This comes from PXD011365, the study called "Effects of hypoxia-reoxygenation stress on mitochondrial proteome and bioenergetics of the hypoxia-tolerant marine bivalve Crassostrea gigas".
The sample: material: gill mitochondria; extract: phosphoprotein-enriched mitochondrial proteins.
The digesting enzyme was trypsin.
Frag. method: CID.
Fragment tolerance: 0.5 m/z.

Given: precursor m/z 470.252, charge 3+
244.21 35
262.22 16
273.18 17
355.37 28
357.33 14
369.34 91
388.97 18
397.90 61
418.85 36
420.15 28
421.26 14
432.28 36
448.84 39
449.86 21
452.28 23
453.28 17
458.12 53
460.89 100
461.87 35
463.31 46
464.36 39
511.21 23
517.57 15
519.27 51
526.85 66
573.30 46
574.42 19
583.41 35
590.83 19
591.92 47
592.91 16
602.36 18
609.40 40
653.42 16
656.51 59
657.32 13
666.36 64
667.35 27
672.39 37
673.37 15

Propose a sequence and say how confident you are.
{"PERQPEVSEIPK": "high, 99%"}

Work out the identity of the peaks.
{"369.34": "b6++", "526.85": "b9++", "656.51": "y11++", "591.92": "y10++", "573.30": "y5", "672.39": "y6", "418.85": "b7++", "244.21": "y2", "583.41": "b10++", "511.21": "b4", "574.42": "y5 isotope", "673.37": "y6 isotope", "357.33": "y3"}

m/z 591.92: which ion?
The signal at m/z 591.92 is annotated y10++: the last 10 residues (RQPEVSEIPK), charge 2+.